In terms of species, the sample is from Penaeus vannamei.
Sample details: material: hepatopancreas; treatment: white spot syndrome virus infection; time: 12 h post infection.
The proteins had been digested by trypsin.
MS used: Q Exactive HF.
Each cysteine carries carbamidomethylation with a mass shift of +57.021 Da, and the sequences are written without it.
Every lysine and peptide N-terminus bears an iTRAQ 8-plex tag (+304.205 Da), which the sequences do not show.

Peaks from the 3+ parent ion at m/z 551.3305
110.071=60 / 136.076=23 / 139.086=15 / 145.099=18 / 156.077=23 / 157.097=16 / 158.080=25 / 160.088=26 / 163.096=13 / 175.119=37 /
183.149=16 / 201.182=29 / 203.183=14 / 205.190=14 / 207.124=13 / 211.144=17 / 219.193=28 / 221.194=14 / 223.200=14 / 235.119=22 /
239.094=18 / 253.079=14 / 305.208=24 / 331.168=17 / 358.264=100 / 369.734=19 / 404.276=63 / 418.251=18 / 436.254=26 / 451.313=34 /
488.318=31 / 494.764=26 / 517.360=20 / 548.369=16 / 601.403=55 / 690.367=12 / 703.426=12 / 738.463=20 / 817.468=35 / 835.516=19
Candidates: {"VIEGNPHLTVLR": 0.99}
Modifications: only the fixed ones
Formula: C67[13C]7H126N21[15N]O20
Monoisotopic mass: 1650.9724 Da
Precursor mass error: -1.6 ppm
Share of listed intensity explained: 36%
Cleavage: one end was not made by the enzyme
Stretches of unproven order: E3-G4, T9-L11
Ion assignments:
110.07	immonium H
175.12	y(1)
369.73	y(6) 2+
404.28	b(1)
488.32	y(4)
517.36	b(2)
601.40	y(5)
703.43	b(4)
738.46	y(6)
817.47	b(5)
835.52	y(7)